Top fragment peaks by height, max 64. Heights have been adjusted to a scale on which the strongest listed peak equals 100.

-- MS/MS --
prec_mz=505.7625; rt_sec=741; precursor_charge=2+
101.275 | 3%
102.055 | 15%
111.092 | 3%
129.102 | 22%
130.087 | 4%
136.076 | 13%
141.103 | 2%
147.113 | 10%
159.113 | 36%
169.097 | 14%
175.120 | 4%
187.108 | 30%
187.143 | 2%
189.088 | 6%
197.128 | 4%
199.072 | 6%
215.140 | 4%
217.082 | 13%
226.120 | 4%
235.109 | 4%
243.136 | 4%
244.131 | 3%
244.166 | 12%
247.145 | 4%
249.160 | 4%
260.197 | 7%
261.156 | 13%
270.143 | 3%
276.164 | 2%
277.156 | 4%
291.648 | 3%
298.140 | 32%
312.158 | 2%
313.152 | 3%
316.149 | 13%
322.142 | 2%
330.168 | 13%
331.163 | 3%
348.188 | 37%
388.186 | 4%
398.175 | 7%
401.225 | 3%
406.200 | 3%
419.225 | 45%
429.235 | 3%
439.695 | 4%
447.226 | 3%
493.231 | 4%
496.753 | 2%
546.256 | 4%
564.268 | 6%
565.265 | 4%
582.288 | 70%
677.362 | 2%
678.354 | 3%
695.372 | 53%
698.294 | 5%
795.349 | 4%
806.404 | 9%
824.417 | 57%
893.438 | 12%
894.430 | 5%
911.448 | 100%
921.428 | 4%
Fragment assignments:
y1 +K	147.113
y2 +N	261.156
y3 +S	348.188
y4 +A	419.225
y5 +Y	582.288
y5^2	291.648
y6 +L	695.372
y7 +E	824.417
y8 +S	911.448
b2 +VS	187.108
b3 +E	316.149
b4 +L	429.235
y1-H2O	129.102
y1-NH3	130.087
y2-NH3	244.131
y3-NH3	331.163
y5-NH3	565.265
y6-H2O	677.362
y7-H2O	806.404
y8-H2O	893.438
y8-H2O^2	447.226
b2-H2O	169.097
b3-H2O	298.140
a2	159.113
p-H2O^2	496.753
int SE-CO	189.088
int SE-H2O	199.072
int EL-CO	215.140
int SE	217.082
int YA	235.109
int EL	243.136
int LY-CO	249.160
int LY	277.156
int SEL-H2O	312.158
int YAS	322.142
int SEL	330.168
int ELY-H2O	388.186
int ELY	406.200
int SELY	493.231
Imm-E	102.055
Imm-Y	136.076
Plausible peptides:
1. VSELYASNK | 0.99
Modified residues: none | Elemental formula: C44H71N11O16 | Error: +2.4 ppm | Bond coverage: 8 of 8 | Precursor neutral mass: 1009.510 Da

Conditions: Species in the dataset: Cellulophaga lytica and Pseudosulfitobacter pseudonitzschiae. Sample conditions: material: cells from agar colonies; medium: RMAR agar (1.2% agar). Proteins were cut into peptides with trypsin. Instrument and fragmentation method: Orbitrap Exploris 480, HCD.